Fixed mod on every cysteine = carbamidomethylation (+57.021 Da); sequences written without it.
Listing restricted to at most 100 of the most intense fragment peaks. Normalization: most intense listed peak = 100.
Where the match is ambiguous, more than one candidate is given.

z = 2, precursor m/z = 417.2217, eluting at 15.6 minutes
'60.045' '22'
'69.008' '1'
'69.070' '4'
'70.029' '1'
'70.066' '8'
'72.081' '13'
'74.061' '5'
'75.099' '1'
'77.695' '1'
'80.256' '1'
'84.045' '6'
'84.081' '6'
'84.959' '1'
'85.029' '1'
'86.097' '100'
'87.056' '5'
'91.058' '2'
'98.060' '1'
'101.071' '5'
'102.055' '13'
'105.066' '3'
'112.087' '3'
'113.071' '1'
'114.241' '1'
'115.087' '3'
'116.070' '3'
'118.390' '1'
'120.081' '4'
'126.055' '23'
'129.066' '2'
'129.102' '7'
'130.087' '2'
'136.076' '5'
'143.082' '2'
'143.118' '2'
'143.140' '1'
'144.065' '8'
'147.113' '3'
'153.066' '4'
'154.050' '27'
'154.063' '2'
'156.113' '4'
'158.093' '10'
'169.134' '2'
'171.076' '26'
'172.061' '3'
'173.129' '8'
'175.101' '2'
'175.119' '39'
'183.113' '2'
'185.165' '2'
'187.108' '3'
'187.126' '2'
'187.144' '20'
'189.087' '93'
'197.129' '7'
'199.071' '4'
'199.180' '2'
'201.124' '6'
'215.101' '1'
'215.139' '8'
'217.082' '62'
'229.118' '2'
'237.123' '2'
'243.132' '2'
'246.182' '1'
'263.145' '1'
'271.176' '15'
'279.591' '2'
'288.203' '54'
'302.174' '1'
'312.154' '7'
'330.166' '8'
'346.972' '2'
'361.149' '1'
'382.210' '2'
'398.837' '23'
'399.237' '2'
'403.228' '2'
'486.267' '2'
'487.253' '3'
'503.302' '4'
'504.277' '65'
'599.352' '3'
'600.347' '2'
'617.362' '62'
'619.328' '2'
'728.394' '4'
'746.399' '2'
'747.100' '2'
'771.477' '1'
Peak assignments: {"175.12": "y1", "288.20": "y2", "403.23": "y3", "504.28": "y4", "617.36": "y5", "746.40": "y6", "217.08": "b2", "330.17": "b3", "158.09": "y1-17", "271.18": "y2-17", "486.27": "y4-18", "487.25": "y4-17", "599.35": "y5-18", "728.39": "y6-18", "199.07": "b2-18", "312.15": "b3-18", "60.05": "a1", "189.09": "a2", "302.17": "a3", "187.14": "int(IT-28)", "197.13": "int(IT-18)", "201.12": "int(DL-28)", "215.14": "int(IT)", "229.12": "int(DL)", "243.13": "int(EI)", "74.06": "T immonium", "84.05": "E-18 immonium", "86.10": "L/I immonium", "102.06": "E immonium", "112.09": "R-17 immonium"}
Sequences that fit:
1. SEITDLR | fair
2. SEISELR | speculative
The evidence is split between these peptides.

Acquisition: The sample under study is from Saccharomyces cerevisiae. Cleaved with trypsin. Instrument used: Q Exactive HF. Fragmentation used: HCD.